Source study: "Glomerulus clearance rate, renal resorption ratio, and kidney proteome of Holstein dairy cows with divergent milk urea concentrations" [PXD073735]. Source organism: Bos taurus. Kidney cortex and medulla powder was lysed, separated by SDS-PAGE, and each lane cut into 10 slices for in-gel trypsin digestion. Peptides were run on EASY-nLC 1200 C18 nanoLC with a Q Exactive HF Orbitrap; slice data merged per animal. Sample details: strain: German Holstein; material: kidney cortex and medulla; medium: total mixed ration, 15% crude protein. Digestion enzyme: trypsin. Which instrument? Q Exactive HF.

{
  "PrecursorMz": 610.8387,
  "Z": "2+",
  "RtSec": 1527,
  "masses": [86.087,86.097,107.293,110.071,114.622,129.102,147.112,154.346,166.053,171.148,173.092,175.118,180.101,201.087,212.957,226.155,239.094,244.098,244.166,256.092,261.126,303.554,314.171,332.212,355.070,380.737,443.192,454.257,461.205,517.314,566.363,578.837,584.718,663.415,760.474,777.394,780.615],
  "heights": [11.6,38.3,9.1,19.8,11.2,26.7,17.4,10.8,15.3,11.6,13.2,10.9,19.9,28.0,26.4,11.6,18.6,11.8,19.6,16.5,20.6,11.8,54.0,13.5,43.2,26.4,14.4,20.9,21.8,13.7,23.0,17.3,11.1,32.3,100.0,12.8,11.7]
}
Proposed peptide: AEIM(ox)PPPPKPK 0.99
Mods: oxidation on M4
Elemental formula: C56H93N13O15S
Monoisotopic mass: 1219.6635 Da
Explained intensity: 64%
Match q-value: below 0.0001
Organism: Bos taurus
Measured neutral mass: 1219.663 Da
Annotated peaks: 147.112 (y1); 244.166 (y2); 566.363 (y5); 663.415 (y6); 332.212 (y6 2+); 760.474 (y7); 380.737 (y7 2+); 454.257 (y8 2+); 201.087 (b2); 314.171 (b3); 461.205 (b4); 129.102 (y1-H2O); 226.155 (y2-H2O); 443.192 (b4-H2O); 173.092 (a2); 578.837 (precursor-CH4SO 2+); 261.126 (internal-IM(ox)); 517.314 (internal-PPPPK); 86.097 (imm. L/I)